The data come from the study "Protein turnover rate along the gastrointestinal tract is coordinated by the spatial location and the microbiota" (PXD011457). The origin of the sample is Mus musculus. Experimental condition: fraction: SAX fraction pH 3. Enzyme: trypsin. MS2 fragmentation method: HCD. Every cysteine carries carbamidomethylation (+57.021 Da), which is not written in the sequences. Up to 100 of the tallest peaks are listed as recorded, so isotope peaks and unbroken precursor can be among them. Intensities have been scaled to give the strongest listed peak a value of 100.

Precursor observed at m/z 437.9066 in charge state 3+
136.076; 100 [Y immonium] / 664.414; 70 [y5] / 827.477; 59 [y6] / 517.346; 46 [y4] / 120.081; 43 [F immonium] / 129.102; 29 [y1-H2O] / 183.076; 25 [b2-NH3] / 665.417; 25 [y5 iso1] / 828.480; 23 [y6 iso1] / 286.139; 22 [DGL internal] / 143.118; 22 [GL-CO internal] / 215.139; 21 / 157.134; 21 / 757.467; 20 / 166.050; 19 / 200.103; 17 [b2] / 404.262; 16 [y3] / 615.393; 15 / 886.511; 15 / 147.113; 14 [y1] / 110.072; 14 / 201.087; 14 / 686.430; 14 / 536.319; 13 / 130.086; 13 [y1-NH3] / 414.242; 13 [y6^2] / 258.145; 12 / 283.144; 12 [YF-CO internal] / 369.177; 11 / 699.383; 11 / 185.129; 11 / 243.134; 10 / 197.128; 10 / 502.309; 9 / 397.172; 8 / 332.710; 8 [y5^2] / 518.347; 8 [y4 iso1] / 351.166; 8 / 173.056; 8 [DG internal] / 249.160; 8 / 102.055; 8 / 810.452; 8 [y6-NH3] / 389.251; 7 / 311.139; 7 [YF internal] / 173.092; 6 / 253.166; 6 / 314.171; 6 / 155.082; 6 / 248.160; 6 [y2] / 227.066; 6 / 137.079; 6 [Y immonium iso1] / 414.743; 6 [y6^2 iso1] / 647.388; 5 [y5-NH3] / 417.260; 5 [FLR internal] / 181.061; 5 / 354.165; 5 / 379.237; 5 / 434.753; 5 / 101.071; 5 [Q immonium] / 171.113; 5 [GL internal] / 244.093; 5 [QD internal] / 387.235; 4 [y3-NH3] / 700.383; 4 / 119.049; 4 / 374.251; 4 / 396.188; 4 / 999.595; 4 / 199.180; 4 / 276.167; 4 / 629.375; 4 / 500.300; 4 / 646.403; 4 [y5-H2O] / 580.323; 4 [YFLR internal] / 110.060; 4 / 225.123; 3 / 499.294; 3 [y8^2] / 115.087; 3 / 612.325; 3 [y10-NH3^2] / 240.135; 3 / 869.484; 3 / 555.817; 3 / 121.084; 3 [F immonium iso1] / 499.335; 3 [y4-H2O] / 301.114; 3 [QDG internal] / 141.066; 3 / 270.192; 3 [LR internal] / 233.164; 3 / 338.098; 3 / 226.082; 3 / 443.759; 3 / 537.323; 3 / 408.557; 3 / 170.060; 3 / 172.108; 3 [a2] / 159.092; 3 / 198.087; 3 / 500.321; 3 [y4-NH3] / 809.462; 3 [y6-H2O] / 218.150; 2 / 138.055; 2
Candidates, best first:
#1 AQDGLYFLRTK [0.99]
Mods: none | Calculated mass: 1310.6983 Da | Precursor mass error: -0.2 ppm | Backbone bonds with an ion: 8 of 10 | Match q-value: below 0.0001 | Protein's organism: Mus musculus | Measured neutral mass: 1310.698 Da | Order taken from the database: A1-Q2, G4-L5
Likely co-fragmented peptide: LAELEAALQRAK (3+, m/z 438.26): b2 185.13, y2 218.15, b3 314.17, y3 374.25, y4 502.31, y5 615.39, y6 686.43, y7 757.47, y8 886.51, y9 999.60